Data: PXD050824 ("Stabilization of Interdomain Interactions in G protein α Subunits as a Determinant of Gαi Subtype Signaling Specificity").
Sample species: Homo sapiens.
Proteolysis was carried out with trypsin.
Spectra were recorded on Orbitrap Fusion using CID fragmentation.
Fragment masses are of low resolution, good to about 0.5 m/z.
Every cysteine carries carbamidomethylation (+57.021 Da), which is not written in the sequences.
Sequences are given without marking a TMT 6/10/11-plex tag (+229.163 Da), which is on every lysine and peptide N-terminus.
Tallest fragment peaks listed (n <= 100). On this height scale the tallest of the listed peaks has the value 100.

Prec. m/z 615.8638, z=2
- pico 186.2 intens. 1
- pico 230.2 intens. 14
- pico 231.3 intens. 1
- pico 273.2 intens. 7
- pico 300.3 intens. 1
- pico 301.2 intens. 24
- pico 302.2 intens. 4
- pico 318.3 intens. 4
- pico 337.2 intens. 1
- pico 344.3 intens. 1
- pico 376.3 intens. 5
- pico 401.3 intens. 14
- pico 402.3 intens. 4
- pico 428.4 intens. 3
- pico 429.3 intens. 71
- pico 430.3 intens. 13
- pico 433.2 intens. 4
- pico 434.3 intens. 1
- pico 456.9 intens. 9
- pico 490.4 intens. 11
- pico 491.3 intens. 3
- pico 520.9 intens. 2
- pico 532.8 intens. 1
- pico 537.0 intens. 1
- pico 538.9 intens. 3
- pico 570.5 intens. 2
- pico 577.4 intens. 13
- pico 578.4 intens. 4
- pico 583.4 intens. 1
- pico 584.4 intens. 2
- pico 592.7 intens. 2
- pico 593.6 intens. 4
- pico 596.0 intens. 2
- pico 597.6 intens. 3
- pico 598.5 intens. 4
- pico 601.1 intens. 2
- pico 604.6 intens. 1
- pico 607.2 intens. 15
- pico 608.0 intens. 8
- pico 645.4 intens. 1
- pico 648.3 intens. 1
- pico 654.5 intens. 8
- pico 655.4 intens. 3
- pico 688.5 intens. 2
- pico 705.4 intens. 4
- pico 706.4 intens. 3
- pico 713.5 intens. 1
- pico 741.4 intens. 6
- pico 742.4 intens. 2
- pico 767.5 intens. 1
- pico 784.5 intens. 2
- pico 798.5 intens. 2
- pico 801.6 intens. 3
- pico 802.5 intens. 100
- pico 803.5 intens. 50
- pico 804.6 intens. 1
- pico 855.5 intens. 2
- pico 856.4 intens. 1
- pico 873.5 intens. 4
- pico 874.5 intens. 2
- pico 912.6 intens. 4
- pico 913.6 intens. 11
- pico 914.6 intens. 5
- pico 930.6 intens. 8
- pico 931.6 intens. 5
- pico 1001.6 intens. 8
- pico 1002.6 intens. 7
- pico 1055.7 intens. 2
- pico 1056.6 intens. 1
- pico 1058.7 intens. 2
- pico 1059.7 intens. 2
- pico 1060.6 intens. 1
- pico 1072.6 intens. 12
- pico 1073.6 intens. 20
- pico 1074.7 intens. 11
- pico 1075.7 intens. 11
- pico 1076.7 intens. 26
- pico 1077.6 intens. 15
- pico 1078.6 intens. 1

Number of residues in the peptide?
8 residues in total.

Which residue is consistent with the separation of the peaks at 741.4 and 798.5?
With a residue mass of 57.0, glycine (G) matches the gap of 57.1.

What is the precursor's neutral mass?
A neutral mass of 1229.713 Da follows from (m/z − 1.00728) × 2.

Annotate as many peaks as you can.
mz,ion
273.2,a1
301.2,b1
376.3,y1
401.3,a2
429.3,b2
430.3,b2 13C
433.2,y2
434.3,y2 13C
456.9,y7-H2O++
490.4,y3
491.3,y3 13C
577.4,y4
578.4,y4 13C
607.2,precursor-H2O++
654.5,b4
655.4,b4 13C
688.5,y5-NH3
705.4,y5
741.4,b5
742.4,b5 13C
784.5,y6-H2O
798.5,b6
802.5,y6
803.5,y6 13C
855.5,b7
856.4,b7 13C
912.6,y7-H2O
913.6,y7-NH3
914.6,y7-NH3 13C
930.6,y7
931.6,y7 13C

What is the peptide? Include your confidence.
AQPQSGGK
How sure: 99%

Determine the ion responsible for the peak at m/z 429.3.
The identity of the m/z 429.3 peak is b2: the first 2 residues (AQ), charge 1+.

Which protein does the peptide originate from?
G protein-regulated inducer of neurite outgrowth 1 (GPRIN1, Q7Z2K8), residues 630 to 637.

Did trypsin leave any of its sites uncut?
None present.